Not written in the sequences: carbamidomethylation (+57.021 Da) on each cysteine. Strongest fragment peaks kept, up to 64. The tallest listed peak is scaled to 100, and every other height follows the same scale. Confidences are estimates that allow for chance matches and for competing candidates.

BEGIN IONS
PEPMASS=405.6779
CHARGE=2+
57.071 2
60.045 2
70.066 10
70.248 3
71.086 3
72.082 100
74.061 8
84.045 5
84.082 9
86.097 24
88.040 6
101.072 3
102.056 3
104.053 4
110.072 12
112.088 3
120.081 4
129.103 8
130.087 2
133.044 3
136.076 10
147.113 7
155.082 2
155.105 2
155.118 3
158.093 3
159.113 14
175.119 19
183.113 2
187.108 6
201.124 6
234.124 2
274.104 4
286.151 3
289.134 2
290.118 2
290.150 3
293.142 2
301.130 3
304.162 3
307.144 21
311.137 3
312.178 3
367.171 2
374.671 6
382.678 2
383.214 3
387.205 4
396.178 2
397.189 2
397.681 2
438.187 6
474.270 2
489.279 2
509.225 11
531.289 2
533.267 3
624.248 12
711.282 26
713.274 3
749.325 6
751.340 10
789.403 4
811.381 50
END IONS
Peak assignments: 147.113 = y1 +K; 307.144 = y2 +C; 438.187 = y3 +M; 509.225 = y4 +A; 624.248 = y5 +D; 711.282 = y6 +S; 187.108 = b2 +VS; 129.103 = y1-H2O; 130.087 = y1-NH3; 289.134 = y2-H2O; 290.118 = y2-NH3; 159.113 = a2; 274.104 = int. SDA; 60.045 = Imm-S; 72.082 = Imm-V; 84.082 = Imm-K-NH3; 88.040 = Imm-D; 104.053 = Imm-M; 133.044 = Imm-C(cam)
Call: VSDAMCK 0.99
Modified residues: only the fixed ones | Elemental formula: C31H55N9O12S2 | Mass error: +0.1 ppm | Explained intensity: 50% | Bond coverage: 6 of 6 | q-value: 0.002 | Residues whose order the peaks leave open: none

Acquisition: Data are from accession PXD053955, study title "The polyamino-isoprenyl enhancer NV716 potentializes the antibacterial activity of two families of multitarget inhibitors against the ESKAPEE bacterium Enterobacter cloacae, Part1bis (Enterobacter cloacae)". The biological source of the sample is Enterobacter cloacae. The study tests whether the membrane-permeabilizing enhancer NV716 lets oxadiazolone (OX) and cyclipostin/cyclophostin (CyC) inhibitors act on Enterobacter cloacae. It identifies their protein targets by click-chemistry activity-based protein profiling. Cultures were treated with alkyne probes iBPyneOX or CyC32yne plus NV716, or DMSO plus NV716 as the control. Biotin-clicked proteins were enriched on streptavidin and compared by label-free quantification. Sample details: strain: ATCC 23355; material: cell lysate; extract: streptavidin enrichment of click-labelled proteins. The peptides come from proteins digested with trypsin. What were the spectra measured on? Q Exactive Plus. Where isotope peaks gave a fragment's charge, it was converted to its singly charged m/z.